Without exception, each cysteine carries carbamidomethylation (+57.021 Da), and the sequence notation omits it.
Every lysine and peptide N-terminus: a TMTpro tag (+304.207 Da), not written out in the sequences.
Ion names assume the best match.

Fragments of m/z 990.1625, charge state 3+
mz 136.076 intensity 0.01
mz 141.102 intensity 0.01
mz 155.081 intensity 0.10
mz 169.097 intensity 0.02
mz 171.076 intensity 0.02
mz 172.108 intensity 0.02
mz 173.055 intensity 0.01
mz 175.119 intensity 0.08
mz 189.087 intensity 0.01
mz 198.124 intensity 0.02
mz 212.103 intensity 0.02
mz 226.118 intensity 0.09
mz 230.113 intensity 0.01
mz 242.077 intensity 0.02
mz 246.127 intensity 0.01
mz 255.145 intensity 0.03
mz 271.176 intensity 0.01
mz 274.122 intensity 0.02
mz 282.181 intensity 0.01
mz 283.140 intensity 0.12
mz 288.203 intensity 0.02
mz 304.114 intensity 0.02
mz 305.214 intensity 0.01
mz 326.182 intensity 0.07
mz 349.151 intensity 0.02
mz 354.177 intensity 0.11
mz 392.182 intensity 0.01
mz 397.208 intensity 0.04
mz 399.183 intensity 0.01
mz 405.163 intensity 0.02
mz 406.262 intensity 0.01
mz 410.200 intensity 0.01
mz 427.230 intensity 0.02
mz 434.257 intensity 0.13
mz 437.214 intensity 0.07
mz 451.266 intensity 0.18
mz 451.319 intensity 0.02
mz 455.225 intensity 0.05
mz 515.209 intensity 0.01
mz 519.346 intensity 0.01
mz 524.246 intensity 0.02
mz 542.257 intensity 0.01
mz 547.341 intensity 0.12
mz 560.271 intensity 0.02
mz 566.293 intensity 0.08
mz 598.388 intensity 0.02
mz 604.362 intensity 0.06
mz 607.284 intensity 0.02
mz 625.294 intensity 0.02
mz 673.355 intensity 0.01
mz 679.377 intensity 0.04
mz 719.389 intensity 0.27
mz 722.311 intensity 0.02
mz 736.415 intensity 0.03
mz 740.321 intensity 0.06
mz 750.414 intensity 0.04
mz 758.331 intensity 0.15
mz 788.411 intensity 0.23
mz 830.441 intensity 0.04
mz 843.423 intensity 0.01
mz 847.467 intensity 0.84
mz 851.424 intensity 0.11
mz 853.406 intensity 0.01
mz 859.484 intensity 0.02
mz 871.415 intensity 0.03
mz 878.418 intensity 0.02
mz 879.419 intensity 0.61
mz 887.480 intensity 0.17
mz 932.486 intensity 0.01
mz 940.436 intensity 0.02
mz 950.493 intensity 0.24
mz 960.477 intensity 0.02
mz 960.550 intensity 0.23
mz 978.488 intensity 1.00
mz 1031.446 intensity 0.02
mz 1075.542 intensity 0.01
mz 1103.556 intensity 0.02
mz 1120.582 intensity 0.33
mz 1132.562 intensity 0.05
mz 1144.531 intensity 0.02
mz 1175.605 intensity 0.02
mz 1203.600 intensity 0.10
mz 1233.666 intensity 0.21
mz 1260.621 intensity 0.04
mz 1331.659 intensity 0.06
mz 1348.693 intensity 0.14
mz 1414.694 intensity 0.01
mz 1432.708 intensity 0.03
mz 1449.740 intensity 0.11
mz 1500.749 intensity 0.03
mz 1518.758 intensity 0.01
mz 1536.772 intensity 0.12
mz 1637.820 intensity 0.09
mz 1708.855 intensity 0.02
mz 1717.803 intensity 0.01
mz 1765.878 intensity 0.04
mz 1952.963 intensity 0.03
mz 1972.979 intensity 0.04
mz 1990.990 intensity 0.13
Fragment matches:
136.08  Imm-Y
141.10  internal-PA-CO
155.08  internal-PG
169.10  internal-PA
171.08  internal-TS-H2O
173.06  internal-GD
175.12  y1
189.09  internal-TS
212.10  internal-GAT-H2O
226.12  internal-PGA
230.11  internal-GAT
246.13  internal-LC-CO
271.18  y2-NH3
274.12  internal-LC
282.18  internal-LPA
283.14  internal-PGAG
288.20  y2
304.11  internal-STD
305.21  cleaved tag
354.18  internal-PGAGA
392.18  internal-LDY
397.21  internal-PALD
405.16  internal-TSTD
406.26  a1
434.26  b1
451.27  y3
455.23  internal-PGAGAT
519.35  a2
547.34  b2
560.27  internal-PALDY
566.29  y4
604.36  b3
673.36  internal-PALDYL
679.38  y5
719.39  b4
750.41  y6
830.44  y7-NH3
847.47  y7
851.42  a5
879.42  b5
950.49  a6
960.48  b6-H2O
960.55  y8
978.49  b6
1075.54  b7
1103.56  y9-NH3
1120.58  y9
1132.56  b8
1175.61  a9
1203.60  b9
1233.67  y10
1260.62  b10
1331.66  b11
1348.69  y11
1414.69  b12-H2O
1432.71  b12
1449.74  y12
1518.76  y13-H2O
1536.77  y13
1637.82  y14
1708.86  y15
1717.80  b15-H2O
1765.88  y16
1972.98  y19-H2O
1990.99  y19
Suggested sequence: EIGDCVPGAGATSTDLCLPALDYLR
Reliability: 0.99
Lower-ranked matches: none found
Monoisotopic mass: 2967.4642 Da | Precursor error: +0.5 ppm | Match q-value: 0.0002 | Measured neutral mass: 2967.466 Da

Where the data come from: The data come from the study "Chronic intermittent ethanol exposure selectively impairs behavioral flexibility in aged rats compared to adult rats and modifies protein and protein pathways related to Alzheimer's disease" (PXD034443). The origin of the sample is Rattus norvegicus. Experimental condition: material: hippocampus; time: aged (70 weeks old at start); tmt mix: ethanol gavage and water gavage rats; fraction: 22. Protease: trypsin. Spectra were acquired on Q Exactive HF.